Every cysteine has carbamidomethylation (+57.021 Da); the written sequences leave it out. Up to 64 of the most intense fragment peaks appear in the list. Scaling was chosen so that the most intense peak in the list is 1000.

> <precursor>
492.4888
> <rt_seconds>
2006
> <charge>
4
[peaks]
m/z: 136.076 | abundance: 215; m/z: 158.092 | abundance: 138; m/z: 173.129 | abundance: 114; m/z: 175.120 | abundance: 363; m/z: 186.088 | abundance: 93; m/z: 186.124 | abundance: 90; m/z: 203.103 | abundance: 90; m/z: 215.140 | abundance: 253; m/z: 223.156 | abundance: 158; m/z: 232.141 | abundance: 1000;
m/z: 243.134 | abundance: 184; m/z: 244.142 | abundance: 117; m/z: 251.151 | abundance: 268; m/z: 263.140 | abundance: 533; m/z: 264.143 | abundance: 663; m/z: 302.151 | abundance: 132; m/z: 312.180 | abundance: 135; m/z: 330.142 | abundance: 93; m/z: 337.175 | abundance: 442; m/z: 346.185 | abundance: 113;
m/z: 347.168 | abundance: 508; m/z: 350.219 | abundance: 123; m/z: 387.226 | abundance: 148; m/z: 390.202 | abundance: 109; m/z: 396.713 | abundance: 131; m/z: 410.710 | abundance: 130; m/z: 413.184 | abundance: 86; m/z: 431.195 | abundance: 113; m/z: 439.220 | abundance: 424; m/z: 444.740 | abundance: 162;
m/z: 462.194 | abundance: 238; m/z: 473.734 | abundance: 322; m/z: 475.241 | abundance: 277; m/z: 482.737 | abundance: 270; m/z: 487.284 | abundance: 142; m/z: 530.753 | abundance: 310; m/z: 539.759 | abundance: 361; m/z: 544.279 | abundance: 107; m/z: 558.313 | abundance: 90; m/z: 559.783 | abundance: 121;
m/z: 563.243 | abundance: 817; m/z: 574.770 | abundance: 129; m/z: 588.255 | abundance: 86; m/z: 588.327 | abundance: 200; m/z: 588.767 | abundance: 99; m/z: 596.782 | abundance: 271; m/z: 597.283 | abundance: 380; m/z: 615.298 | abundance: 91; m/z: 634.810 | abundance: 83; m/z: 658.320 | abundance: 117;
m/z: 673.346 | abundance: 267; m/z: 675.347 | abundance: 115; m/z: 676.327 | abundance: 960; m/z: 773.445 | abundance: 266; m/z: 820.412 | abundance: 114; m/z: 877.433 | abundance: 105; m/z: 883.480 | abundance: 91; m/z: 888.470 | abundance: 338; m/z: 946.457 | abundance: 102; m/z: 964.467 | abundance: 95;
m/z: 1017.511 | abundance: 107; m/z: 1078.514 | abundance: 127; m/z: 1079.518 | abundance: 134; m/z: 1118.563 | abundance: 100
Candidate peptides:
- HLVHADFGSNNVLTDN[+0.9840]GR: 0.99
PTMs: deamidation on N16 | Monoisotopic mass: 1965.9293 Da | Matched intensity: 62% | Backbone bonds with an ion: 16 of 17 | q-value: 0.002 | From protein: Hygromycin resistance protein (Q20BM3) | Taxon: Gibberella zeae | Neutral mass: 1965.926 Da | Order taken from the database: H1-L2
Annotation: 175.120 = y1; 232.141 = y2; 347.168 = y3; 462.194 = y4; 563.243 = y5; 676.327 = y6; 251.151 = b2; 350.219 = b3; 244.142 = b4(2+); 558.313 = b5; 673.346 = b6; 337.175 = b6(2+); 820.412 = b7; 410.710 = b7(2+); 877.433 = b8; 439.220 = b8(2+); 964.467 = b9; 482.737 = b9(2+); 1078.514 = b10; 539.759 = b10(2+); 596.782 = b11(2+); 158.092 = y1-NH3; 330.142 = y3-NH3; 658.320 = y6-H2O; 946.457 = b9-H2O; 473.734 = b9-H2O(2+); 530.753 = b10-H2O(2+); 223.156 = a2; 215.140 = int. LT; 597.283 = b11(2+) isotope; 1079.518 = b10 isotope

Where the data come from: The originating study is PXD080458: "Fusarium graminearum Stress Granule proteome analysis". The sample was taken from Fusarium graminearum. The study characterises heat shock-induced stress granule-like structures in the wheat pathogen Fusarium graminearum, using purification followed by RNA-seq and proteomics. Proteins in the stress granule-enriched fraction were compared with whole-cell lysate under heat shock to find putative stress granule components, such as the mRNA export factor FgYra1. Sample conditions: extract: stress granule-enriched fraction. Enzyme: trypsin. The experiment used Q Exactive as its mass spectrometer.